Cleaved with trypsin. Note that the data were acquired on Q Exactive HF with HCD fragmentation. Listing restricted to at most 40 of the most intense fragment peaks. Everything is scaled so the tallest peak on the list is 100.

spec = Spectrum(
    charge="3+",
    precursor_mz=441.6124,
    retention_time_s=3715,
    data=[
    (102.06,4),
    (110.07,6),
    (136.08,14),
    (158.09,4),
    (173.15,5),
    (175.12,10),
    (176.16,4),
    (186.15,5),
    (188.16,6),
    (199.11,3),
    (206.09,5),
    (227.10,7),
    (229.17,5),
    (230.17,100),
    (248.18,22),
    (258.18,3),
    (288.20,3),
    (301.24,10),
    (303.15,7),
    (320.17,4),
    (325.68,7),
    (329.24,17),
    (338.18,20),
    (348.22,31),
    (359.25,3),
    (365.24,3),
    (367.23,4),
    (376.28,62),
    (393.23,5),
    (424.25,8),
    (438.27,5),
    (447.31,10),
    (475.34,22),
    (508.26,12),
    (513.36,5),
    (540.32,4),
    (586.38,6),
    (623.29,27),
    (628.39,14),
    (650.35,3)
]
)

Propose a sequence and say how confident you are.
- [+229.1629]-HGPELLAK[+229.1629] | probable

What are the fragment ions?
376.28: y(1) +K[+229.1629]
447.31: y(2) +A
367.23: b(1) +[+229.1629]-H
424.25: b(2) +G
650.35: b(4) +PE
325.68: b(4)²⁺
359.25: y(1)-NH3
102.06: immonium E
110.07: immonium H
230.17: cleaved tag

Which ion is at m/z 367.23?
At m/z 367.23 the ion is b(1), which denotes the first residue (H), charge 1+.